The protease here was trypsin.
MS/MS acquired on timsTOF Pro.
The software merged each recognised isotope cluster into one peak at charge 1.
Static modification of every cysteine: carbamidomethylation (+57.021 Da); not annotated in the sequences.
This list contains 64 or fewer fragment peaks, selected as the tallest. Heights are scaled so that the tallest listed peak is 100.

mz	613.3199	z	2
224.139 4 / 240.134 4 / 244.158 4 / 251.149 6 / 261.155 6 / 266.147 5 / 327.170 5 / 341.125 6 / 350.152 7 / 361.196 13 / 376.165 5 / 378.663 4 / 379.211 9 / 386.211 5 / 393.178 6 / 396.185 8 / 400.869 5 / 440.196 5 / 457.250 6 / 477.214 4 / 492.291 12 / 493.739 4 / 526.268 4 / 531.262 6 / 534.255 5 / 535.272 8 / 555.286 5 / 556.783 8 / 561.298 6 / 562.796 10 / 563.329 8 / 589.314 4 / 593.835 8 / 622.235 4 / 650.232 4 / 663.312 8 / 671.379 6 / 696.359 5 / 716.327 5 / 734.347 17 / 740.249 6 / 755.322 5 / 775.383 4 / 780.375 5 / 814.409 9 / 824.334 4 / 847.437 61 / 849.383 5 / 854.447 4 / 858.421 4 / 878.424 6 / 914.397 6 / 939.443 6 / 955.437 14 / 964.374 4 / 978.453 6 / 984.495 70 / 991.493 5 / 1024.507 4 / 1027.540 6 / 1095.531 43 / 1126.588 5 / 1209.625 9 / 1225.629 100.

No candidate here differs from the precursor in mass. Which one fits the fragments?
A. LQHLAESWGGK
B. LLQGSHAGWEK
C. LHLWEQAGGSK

A, peptide LQHLAESWGGK. Totals of matched b and y ions: 9 for A, 1 for B and 2 for C.

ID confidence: 99%
Assignments:
224.139 b2-H2O
251.149 internal-HL
261.155 y3
361.196 b3-H2O
379.211 b3
492.291 b4
531.262 b10-H2O^2
556.783 y10^2
563.329 b5
663.312 y6
716.327 y7-H2O
734.347 y7
847.437 y8
984.495 y9
1095.531 y10-NH3
1225.629 prec